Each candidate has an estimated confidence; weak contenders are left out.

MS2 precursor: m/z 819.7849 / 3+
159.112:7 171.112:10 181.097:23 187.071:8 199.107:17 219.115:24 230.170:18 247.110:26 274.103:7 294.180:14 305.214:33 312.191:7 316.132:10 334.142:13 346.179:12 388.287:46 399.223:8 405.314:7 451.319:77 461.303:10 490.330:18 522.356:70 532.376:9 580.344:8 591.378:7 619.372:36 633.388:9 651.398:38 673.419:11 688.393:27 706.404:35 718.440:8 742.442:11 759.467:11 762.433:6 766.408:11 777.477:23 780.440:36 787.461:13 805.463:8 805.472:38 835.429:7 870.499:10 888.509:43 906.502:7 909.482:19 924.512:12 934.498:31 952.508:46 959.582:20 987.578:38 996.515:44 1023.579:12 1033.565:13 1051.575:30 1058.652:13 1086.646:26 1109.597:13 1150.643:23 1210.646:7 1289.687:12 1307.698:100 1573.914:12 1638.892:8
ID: K[TMTpro]GESVM[Oxidation]VVPTLSEEEAK[TMTpro], probability 98%
Modified residues: a TMTpro tag on K1, oxidation on M6 and a TMTpro tag on K17
Precursor error: -0.0 ppm
Intensity explained: 83%
Bond coverage: 15 of 16
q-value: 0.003
Source protein: Peroxiredoxin-6 (Prdx6, O08709)
Residues: 183-199
Organism: Mus musculus
Neutral mass: 2456.333 Da
Residues the ladder does not order: K1-G2
Peak labels: 451.319: y1, 522.356: y2, 651.398: y3, 780.440: y4, 909.482: y5, 996.515: y6, 1109.597: y7, 1210.646: y8, 1307.698: y9, 490.330: b2, 619.372: b3, 706.404: b4, 805.472: b5, 952.508: b6, 1051.575: b7, 1150.643: b8, 633.388: y3-H2O, 762.433: y4-H2O, 1289.687: y9-H2O, 688.393: b4-H2O, 787.461: b5-H2O, 888.509: b6-CH4SO, 934.498: b6-H2O, 987.578: b7-CH4SO, 1033.565: b7-H2O, 1086.646: b8-CH4SO, 405.314: a1, 591.378: a3, 777.477: a5, 924.512: a6, 1023.579: a7, 171.112: internal PT-CO, 181.097: internal PT-H2O, 187.071: internal GE, 199.107: internal PT, 219.115: internal VM[Oxidation]-CO, 247.110: internal VM[Oxidation], 274.103: internal GES, 294.180: internal PTL-H2O, 312.191: internal PTL, 316.132: internal SVM[Oxidation]-H2O, 334.142: internal SVM[Oxidation], 346.179: internal VM[Oxidation]V, 399.223: internal PTLS, 305.214: tag ion

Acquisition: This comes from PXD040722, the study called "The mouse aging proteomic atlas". Origin (species): Mus musculus. Sample details: strain: C57BL/6J; genotype: wild type; mixed in run: ages 6, 15, 24 and 30 months. Digestion of the proteins employed trypsin. MS used: Orbitrap Fusion Lumos.